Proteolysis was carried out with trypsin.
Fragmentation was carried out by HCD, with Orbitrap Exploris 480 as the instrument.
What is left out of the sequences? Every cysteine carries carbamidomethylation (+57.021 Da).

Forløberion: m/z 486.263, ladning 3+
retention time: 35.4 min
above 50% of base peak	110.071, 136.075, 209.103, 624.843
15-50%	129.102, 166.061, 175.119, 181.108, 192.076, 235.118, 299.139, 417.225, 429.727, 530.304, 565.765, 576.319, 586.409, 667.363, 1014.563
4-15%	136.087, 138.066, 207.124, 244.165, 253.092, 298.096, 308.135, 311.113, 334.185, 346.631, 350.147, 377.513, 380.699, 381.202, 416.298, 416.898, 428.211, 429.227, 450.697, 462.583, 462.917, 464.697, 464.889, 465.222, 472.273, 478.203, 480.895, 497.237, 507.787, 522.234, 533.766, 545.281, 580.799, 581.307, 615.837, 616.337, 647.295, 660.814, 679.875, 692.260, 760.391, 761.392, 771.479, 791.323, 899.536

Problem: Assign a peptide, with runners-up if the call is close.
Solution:
  AHPHDGAGQGLIKR | near certain, 99%

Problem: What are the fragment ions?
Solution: 110.071: imm H, 175.119: y1, 181.108: a2, 207.124: internal-HP-CO, 209.103: b2, 235.118: internal-HP, 253.092: internal-HD, 308.135: b6^2+, 350.147: internal-PHD, 416.298: y3, 416.898: y12^3+, 462.583: y13^3+, 462.917: y13^3+ isotope, 464.697: b10^2+, 478.203: internal-PHDGA, 507.787: y10^2+, 576.319: y11^2+, 586.409: y5, 615.837: y12-H2O^2+, 616.337: y12-NH3^2+, 624.843: y12^2+, 771.479: y7, 899.536: y9, 1014.563: y10
Probably mixed in: HCAHDAVHLNAGR, 3+, precursor 486.57. Ions: 298.096: b2, 530.304: y5, 667.363: y6, 692.260: b6, 791.323: b7